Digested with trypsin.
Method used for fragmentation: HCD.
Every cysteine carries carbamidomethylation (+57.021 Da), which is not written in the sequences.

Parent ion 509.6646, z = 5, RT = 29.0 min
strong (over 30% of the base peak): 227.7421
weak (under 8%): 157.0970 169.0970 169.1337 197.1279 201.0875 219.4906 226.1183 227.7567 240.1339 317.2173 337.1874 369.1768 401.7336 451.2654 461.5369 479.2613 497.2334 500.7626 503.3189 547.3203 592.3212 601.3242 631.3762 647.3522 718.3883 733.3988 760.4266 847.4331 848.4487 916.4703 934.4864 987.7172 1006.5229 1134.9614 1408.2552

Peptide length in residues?
It contains 27 residues.

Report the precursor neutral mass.
2543.287 Da, from (m/z − 1.00728) × 5.

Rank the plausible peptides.
APAPAAPAAEPQAEAPVASSEQSVAVK [0.99]

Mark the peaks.
- 317.22: y3
- 503.32: y5
- 631.38: y6
- 760.43: y7
- 934.49: y9
- 601.32: y12^2
- 169.10: b2
- 240.13: b3
- 337.19: b4
- 479.26: b6
- 647.35: b8
- 718.39: b9
- 847.43: b10
- 916.47: y9-H2O
- 592.32: y12-H2O^2
- 451.27: a6
- 369.18: int. PAAE
- 497.23: int. PQAEA

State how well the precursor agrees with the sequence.
The theoretical value, m/z 509.6646, yields a relative error of -0.1 ppm.

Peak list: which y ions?
y3, y5, y6, y7, y9 and y12.